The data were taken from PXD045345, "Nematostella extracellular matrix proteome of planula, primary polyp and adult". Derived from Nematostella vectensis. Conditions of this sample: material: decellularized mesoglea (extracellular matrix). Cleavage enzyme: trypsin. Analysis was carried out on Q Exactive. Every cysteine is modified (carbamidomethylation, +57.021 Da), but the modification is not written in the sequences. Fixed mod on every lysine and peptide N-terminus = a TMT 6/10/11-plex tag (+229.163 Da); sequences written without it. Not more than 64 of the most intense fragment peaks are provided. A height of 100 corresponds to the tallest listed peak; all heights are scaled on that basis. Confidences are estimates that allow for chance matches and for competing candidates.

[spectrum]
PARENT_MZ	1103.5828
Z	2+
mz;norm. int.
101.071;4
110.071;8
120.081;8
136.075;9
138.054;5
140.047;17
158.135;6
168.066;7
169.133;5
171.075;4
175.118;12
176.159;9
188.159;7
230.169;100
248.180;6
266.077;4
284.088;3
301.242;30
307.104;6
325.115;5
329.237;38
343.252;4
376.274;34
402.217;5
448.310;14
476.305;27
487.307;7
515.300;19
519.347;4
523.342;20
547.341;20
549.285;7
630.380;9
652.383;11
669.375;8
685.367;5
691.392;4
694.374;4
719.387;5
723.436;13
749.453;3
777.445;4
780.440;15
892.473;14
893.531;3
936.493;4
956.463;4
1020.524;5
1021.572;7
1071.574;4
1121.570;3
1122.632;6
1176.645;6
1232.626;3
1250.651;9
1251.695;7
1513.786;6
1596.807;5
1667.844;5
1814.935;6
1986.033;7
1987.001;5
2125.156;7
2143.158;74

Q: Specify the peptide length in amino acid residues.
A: Its length is 14 residues.

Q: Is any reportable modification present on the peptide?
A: Yes, the peptide has oxidation on M4.

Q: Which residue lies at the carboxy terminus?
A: K = lysine.

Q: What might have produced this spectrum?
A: VFAM[Oxidation]FDQTQIQEFK
Reliability: 0.99
Runners-up: nothing close

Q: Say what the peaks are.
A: 101.07 -> immonium Q, 120.08 -> immonium F, 230.17 -> cleaved tag, 301.24 -> a1, 329.24 -> b1, 376.27 -> y1, 448.31 -> a2, 476.31 -> b2, 519.35 -> a3, 523.34 -> y2, 547.34 -> b3, 630.38 -> b4-64, 652.38 -> y3, 694.37 -> b4, 777.45 -> b5-64, 780.44 -> y4, 892.47 -> b6-64, 893.53 -> y5, 956.46 -> b6, 1020.52 -> b7-64, 1071.57 -> parent-64^2, 1121.57 -> b8-64, 1122.63 -> y7

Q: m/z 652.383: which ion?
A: m/z 652.383 is identified as y3, representing the last 3 residues (EFK), charge 1+.

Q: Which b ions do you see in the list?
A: b1, b2, b3, b4 and b6.